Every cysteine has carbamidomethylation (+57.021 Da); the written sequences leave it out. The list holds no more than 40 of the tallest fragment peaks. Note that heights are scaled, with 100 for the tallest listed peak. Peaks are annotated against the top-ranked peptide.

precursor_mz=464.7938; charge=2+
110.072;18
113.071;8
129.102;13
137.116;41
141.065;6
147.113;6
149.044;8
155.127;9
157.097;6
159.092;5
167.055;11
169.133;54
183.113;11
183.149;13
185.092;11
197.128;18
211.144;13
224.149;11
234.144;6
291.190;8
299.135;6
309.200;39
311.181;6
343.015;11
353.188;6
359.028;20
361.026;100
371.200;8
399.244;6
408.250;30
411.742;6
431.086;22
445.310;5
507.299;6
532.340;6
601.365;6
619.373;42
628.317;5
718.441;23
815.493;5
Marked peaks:
137.12 y1-H2O
155.13 y1
183.15 a2
211.14 b2
291.19 y3-H2O
309.20 y3
311.18 internal SSK[Label:13C(6)15N(2)]
399.24 y8-H2O++
408.25 y8++
445.31 y4
507.30 internal PVSSK[Label:13C(6)15N(2)]
532.34 y5
601.37 y6-H2O
619.37 y6
718.44 y7
815.49 y8
Peptide candidates:
1) LPVSSK[Label:13C(6)15N(2)]PGK[Label:13C(6)15N(2)] 0.99
Modified residues: a heavy SILAC label on K6 and a heavy SILAC label on K9
Molecular formula: C29[13C]12H73N7[15N]4O12
Precursor error: +0.7 ppm
Share of listed intensity explained: 41%
Bond coverage: 7 of 8
Species: Homo sapiens
Residues the ladder does not order: P7-G8

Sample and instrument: The sample was sourced from Homo sapiens. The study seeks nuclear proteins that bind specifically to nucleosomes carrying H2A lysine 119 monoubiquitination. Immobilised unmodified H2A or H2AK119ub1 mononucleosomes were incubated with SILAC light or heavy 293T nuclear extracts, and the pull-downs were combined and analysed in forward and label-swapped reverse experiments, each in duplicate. Sample details: strain: HEK293T; material: nuclear extract pull-down; extract: mononucleosome pull-down, in-gel digest; bait: H2AK119ub1 mononucleosome and unmodified H2A mononucleosome mixed. The peptides come from proteins digested with trypsin. How were the spectra acquired? On Q Exactive, using HCD.